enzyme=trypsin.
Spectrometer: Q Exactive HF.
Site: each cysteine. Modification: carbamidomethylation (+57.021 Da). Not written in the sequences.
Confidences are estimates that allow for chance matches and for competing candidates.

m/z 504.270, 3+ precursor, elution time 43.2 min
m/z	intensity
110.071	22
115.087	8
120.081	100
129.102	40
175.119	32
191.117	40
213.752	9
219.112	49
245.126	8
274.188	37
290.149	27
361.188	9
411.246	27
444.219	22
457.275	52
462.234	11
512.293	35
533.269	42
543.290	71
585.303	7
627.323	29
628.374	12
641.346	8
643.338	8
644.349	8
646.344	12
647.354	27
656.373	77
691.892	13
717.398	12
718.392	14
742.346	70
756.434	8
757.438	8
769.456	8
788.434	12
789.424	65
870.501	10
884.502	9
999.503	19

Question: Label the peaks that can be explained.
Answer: 175.119 y1 | 274.188 y2 | 411.246 y3 | 512.293 y4 | 627.323 y5 | 742.346 y6 | 543.290 b5 | 656.373 b6 | 769.456 b7 | 999.503 b9 | 718.392 y12-18^2+ | 628.374 a6 | 110.071 H immonium

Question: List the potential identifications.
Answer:
- GTRVELLDDTHVR (99%)